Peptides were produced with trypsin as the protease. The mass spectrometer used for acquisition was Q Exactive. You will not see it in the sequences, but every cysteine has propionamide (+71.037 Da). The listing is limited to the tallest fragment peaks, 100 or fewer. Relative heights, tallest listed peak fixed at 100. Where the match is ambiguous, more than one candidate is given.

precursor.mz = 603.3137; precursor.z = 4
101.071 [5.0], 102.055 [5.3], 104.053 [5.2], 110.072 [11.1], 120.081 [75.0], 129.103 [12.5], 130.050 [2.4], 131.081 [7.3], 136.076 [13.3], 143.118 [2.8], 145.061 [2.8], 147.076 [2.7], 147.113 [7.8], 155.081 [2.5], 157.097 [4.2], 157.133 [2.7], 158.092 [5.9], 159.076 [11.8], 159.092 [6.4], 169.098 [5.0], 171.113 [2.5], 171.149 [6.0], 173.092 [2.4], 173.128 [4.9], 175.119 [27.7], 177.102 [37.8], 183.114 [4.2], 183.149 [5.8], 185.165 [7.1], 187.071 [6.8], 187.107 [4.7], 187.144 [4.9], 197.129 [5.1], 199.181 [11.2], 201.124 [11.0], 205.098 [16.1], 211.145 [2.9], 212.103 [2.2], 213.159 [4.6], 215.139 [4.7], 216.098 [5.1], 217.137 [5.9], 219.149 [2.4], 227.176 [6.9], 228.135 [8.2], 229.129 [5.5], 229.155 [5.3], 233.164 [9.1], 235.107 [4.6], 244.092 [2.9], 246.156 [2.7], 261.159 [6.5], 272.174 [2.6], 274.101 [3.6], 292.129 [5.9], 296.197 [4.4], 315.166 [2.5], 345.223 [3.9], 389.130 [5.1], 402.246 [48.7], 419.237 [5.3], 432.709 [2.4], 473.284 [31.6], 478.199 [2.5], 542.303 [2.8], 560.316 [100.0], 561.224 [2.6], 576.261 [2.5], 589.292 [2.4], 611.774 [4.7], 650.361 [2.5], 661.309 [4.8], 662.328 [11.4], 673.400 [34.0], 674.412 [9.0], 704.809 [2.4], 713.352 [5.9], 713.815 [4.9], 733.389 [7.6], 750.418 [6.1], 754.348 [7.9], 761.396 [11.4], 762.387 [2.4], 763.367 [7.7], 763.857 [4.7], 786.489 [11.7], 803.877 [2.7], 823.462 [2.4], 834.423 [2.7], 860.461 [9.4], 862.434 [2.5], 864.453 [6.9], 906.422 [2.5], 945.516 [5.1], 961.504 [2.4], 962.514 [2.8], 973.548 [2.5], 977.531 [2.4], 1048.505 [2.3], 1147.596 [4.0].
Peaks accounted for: y1 +R 175.12, y2 +A 246.16, y3 +V 345.22, y4 +G 402.25, y5 +A 473.28, y6 +S 560.32, y7 +I 673.40, y8 +L 786.49, b2 +GF 205.10, b3 +S 292.13, b5 +GE 478.20, b15^2+ 713.82, y1-NH3 158.09, y2-NH3 229.13, y6-H2O 542.30, b13-H2O^2+ 611.77, b15-H2O^2+ 704.81, b16-H2O^2+ 754.35, b17-H2O^2+ 803.88, a2 177.10, internal-GV-CO 129.10, internal-SA-CO 131.08, internal-VA-CO 143.12, internal-SG 145.06, internal-AT-H2O 155.08, internal-GV 157.10, internal-SA 159.08, internal-PA 169.10, internal-VA 171.11, internal-AT 173.09, internal-IS-CO 173.13, internal-IS-H2O 183.11, internal-VL-CO 185.17, internal-GE 187.07, internal-LI-CO 199.18, internal-IS 201.12, internal-VL 213.16, internal-SAG 216.10, internal-LI 227.18, internal-AGV 228.14, internal-FS 235.11, internal-GAD 244.09, internal-SAGV 315.17, internal-SGED 389.13, internal-PALH 419.24, imm E 102.06, imm H 110.07, imm F 120.08
Candidates, best first:
1) GFSGEDATPALHGADVVLISAGVAR, 0.99
Modified residues: none | Formula: C105H168N30O35 | Backbone bonds with an ion: 12 of 24 | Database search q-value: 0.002 | Measured neutral mass: 2409.226 Da